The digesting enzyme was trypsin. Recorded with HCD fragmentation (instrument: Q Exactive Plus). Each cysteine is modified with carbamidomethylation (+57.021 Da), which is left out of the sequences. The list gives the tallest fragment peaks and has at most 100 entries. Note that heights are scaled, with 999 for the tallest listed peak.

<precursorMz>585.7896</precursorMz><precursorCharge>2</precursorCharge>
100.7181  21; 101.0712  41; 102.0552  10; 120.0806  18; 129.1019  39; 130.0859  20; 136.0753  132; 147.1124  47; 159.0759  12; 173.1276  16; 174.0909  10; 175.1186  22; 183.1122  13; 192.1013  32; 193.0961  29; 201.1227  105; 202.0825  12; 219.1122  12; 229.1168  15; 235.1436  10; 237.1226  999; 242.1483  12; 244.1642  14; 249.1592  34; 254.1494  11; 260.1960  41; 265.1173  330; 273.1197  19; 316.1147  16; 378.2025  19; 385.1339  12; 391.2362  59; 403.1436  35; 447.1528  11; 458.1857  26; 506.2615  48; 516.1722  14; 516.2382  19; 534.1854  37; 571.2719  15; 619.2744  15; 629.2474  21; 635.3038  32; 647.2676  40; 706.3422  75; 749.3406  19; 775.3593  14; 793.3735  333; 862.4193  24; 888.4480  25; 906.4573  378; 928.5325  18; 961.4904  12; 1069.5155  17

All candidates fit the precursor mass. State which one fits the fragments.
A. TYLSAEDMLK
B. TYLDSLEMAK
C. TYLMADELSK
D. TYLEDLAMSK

A, i.e. TYLSAEDMLK. b and y ion matches: 11 for A, 6 for B, 6 for C and 6 for D.

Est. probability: 99%
Ion assignments: y1 = 147.1124, y2 = 260.1960, y3 = 391.2362, y4 = 506.2615, y5 = 635.3038, y6 = 706.3422, y7 = 793.3735, y8 = 906.4573, y9 = 1069.5155, b2 = 265.1173, b3 = 378.2025, y1-H2O = 129.1019, y1-NH3 = 130.0859, y7-H2O = 775.3593, y8-H2O = 888.4480, a2 = 237.1226, int. SA = 159.0759, int. LS-CO = 173.1276, int. LS-H2O = 183.1122, int. LS = 201.1227, int. AED = 316.1147, int. SAED = 403.1436, int. AEDM = 447.1528, imm(E) = 102.0552, imm(Y) = 136.0753